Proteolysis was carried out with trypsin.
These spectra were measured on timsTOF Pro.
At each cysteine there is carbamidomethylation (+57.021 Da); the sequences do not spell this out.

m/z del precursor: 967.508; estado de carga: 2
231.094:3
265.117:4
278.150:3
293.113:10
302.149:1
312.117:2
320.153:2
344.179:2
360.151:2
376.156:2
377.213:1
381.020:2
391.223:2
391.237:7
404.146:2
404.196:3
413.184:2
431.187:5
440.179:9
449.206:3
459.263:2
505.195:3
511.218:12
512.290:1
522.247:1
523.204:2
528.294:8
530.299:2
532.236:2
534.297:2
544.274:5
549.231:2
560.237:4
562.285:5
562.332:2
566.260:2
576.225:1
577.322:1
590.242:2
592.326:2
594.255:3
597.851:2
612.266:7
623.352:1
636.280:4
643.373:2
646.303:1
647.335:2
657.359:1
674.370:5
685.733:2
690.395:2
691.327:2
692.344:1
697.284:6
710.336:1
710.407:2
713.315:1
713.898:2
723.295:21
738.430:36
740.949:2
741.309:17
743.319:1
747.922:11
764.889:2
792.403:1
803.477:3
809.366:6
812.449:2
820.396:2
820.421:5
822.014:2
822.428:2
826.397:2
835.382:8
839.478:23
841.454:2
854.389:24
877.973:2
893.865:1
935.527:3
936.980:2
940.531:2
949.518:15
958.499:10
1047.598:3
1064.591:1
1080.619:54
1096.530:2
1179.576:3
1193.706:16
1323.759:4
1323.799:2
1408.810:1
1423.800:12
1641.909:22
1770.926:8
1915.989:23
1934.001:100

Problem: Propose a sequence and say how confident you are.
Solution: YEFATEILQTPIHLMK, 0.99

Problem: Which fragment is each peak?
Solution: 265.117: a2+; 278.150: y2+; 293.113: b2+; 344.179: int(TEI); 391.237: y3+; 440.179: b3+; 511.218: b4+; 528.294: y4+; 592.326: int(PIHLM); 594.255: b5-H2O+; 612.266: b5+; 713.315: a6+; 723.295: b6-H2O+; 738.430: y6+; 741.309: b6+; 747.922: y13++; 812.449: y14-H2O++; 820.421: b14-NH3++; 826.397: a7+; 839.478: y7+; 854.389: b7+; 949.518: y8-H2O+; 958.499: parent-H2O++; 1080.619: y9+; 1193.706: y10+; 1423.800: y12+; 1641.909: y14+; 1770.926: y15+; 1934.001: parent+

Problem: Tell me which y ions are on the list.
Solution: y2, y3, y4, y6, y7, y9, y10, y12, y13, y14 and y15.

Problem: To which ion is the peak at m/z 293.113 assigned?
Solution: You are looking at b2+ at m/z 293.113, which corresponds to the first 2 residues (YE), charge 1+.

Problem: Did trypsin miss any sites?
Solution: No missed cleavages.